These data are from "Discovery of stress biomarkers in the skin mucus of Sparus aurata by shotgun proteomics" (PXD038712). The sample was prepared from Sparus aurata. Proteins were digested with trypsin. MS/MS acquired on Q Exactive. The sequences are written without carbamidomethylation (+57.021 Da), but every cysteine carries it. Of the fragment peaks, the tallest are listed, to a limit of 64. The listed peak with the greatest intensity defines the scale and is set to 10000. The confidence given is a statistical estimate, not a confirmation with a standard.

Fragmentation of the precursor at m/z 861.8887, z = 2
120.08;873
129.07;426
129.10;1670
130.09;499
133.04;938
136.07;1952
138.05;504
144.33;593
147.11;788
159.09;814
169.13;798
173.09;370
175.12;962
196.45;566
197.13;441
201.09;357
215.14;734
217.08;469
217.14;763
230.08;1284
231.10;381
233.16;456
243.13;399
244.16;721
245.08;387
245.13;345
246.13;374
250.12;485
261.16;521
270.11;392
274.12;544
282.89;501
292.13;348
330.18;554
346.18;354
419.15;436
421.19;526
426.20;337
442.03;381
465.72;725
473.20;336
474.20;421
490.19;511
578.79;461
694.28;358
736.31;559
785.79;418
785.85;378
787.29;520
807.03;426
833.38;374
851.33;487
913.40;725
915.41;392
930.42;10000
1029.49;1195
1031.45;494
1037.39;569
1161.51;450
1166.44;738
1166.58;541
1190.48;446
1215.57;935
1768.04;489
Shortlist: {"GYDTAWVPPNCGMVR": "highly likely, 90%"}
PTMs: only the fixed ones
Formula: C75H111N21O22S2
Monoisotopic mass: 1721.7654 Da
Bonds covered: 6 of 14
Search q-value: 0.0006
Residues the ladder does not order: G1-A5, N10-V14
Identified fragments:
930.42 → y8
136.07 → immonium Y
1029.49 → y9
175.12 → y1
133.04 → immonium C(cam)
1215.57 → y10
159.09 → immonium W
169.13 → VP-CO internal
465.72 → y8++
913.40 → y8-NH3
736.31 → y6
490.19 → b5-H2O
217.08 → DT internal
197.13 → VP internal
419.15 → b4-H2O
474.20 → DTAW internal
833.38 → y7
173.09 → TA internal
694.28 → b6